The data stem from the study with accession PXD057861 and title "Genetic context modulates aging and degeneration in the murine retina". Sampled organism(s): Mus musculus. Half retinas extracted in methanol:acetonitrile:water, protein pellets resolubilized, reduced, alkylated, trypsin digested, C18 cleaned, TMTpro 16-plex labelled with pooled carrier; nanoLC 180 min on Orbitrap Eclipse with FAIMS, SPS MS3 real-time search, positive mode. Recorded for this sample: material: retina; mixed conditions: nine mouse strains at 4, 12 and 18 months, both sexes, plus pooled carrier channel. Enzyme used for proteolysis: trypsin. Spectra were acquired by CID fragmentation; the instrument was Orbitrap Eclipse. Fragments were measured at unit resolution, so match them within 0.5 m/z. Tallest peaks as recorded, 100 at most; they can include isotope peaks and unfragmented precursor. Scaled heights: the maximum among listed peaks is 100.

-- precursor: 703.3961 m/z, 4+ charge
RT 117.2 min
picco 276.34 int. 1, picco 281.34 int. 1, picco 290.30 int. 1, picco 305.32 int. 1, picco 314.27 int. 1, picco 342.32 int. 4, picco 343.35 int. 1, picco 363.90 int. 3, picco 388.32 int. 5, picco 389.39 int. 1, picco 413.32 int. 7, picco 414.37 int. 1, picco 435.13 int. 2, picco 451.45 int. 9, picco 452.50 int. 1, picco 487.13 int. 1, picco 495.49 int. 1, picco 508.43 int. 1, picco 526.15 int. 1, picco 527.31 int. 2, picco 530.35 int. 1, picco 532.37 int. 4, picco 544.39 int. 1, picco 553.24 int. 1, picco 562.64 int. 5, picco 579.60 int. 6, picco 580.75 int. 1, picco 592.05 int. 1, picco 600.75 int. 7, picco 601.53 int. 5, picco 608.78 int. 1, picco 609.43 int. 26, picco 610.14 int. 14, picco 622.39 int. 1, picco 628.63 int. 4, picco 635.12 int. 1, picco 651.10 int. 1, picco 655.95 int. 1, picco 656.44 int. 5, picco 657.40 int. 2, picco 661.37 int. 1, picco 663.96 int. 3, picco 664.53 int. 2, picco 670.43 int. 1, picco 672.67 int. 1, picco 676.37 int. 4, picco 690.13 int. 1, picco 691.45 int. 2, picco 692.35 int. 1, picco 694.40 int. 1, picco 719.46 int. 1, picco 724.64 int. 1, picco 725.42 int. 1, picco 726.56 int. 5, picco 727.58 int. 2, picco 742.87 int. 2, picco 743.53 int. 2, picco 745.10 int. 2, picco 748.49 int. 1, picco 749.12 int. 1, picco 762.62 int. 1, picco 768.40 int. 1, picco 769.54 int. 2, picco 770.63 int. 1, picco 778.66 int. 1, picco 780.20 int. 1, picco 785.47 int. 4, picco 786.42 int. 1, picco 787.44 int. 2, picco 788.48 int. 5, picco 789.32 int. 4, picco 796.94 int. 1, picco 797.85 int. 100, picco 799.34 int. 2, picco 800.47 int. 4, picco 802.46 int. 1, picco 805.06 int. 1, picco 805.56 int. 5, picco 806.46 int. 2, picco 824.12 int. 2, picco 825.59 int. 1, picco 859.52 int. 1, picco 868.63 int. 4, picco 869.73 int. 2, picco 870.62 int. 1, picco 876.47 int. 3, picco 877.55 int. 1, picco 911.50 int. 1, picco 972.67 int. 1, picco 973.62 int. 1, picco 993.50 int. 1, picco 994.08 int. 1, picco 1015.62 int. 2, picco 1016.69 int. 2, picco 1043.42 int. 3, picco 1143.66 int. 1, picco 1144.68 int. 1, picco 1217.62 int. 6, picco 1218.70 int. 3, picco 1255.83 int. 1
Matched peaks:
y(1) +K[+304.2071] 451.45
y(2) +Q 579.60
y(3) +F 726.56
y(3)^2+ 363.90
y(8)^2+ 628.63
y(9)^2+ +A 663.96
y(12)^2+ +PAV 797.85
b(3) +[+42.0106]-ADL 342.32
b(4) +A 413.32
b(6) +NE 656.44
b(7) +E 785.47
b(8) +K[+304.2071] 1217.62
b(8)^2+ 609.43
b(17)^2+ 1043.42
b(4) isotope 414.37
y(1) isotope 452.50
y(2) isotope 580.75
b(6) isotope 657.40
y(3) isotope 727.58
b(7) isotope 786.42
b(8) isotope 1218.70
First choice: [+42.0106]-ADLANEEK[+304.2071]PAVAPSVFVFQK[+304.2071], probability 99%
Mods: acetylation on the N-terminus, a TMTpro tag on K8 and a TMTpro tag on K20 | Molecular formula: C117[13C]14H206N26[15N]4O37 | Calculated monoisotopic mass: 2809.5511 Da | Precursor mass error: +1.5 ppm | Bonds covered: 10 of 19 | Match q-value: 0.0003 | From protein: Ran-binding protein 3 (Ranbp3, Q9CT10) | Stretches of unproven order: A1-L3, N5-E6, P9-V11, P13-V17